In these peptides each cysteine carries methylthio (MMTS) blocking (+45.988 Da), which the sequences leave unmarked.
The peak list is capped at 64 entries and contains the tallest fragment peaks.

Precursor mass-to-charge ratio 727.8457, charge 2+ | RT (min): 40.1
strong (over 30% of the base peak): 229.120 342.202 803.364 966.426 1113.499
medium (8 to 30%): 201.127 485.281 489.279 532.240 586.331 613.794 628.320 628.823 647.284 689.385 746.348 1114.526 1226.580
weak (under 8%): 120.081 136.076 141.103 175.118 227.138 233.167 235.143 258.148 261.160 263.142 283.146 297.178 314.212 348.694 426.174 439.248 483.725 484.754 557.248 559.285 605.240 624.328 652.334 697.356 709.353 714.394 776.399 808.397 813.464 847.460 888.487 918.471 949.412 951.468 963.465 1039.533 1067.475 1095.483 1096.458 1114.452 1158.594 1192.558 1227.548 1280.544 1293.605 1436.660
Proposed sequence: DIIFYGVDNNER - 0.99
Theoretical neutral mass: 1453.6838 Da | Explained intensity: 74% | Bond coverage: 8 of 11 | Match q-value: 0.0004 | Observed mass: 1453.677 Da | Residues the ladder does not order: D1-I2, N9-E11
Peak identities: [(803.364, "y7"), (1113.499, "y9"), (966.426, "y8"), (342.202, "b3"), (229.120, "b2"), (647.284, "y5"), (201.127, "a2"), (746.348, "y6"), (489.279, "b4"), (1226.580, "y10"), (532.240, "y4"), (613.794, "y10^2+"), (652.334, "b5"), (557.248, "y9^2+"), (709.353, "b6"), (314.212, "a3"), (261.160, "internal IF"), (233.167, "internal IF-CO"), (808.397, "b7"), (1095.483, "y9-H2O"), (120.081, "F immonium"), (1096.458, "y9-NH3"), (483.725, "y8^2+"), (949.412, "y8-NH3"), (175.118, "y1"), (136.076, "Y immonium"), (1280.544, "b11")]

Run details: The analysed material came from Trypanosoma brucei. The study examines how PIH proteins, acting as cytoplasmic assembly factors, contribute to outer dynein arm assembly in Trypanosoma brucei. Proximity labelling (BioID) of four PIH proteins was performed, and cytosolic outer dynein arm complexes were pulled down via YFP-tagged intermediate chain IC1 from wild-type and PIH1D1 RNAi-depleted cells (72 h induction) to identify interactors. Enzyme: trypsin. The experiment used TripleTOF 5600 as its mass spectrometer.